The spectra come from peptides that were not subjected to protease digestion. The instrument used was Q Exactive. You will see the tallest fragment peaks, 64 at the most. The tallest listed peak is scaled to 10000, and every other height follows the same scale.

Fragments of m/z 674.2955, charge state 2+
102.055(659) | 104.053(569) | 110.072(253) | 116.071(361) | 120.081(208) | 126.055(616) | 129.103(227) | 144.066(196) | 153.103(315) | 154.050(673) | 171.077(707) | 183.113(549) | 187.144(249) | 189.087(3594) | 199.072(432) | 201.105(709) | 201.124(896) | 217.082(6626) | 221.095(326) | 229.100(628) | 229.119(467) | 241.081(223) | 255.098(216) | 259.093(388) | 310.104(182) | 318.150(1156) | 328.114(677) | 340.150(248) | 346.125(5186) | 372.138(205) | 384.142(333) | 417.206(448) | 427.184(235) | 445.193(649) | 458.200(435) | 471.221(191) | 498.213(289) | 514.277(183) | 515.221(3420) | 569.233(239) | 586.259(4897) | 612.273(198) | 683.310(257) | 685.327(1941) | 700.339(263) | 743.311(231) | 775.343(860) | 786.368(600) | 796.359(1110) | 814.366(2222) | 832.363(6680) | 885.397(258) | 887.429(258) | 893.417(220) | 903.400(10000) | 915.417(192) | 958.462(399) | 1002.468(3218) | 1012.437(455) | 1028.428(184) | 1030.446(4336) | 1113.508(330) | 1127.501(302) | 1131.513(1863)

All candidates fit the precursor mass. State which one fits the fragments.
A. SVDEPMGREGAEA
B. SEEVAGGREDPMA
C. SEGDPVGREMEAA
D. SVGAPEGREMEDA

It's B: SEEVAGGREDPMA.

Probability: 0.99
What each peak is: immonium E 102.055 | immonium M 104.053 | a2 189.087 | b2-18 199.072 | int PM-28 201.105 | int EV-28 201.124 | b2 217.082 | y2 221.095 | int PM 229.100 | int EV 229.119 | int EE-18 241.081 | int EE 259.093 | y3 318.150 | b3-18 328.114 | b3 346.125 | b4-18 427.184 | b4 445.193 | int GRED 458.200 | y7 775.343 | b8 786.368 | y8 832.363 | y9-18 885.397 | a9 887.429 | y9 903.400 | b9 915.417 | y10 1002.468 | b10-18 1012.437 | b10 1030.446 | y11-18 1113.508 | b11 1127.501 | y11 1131.513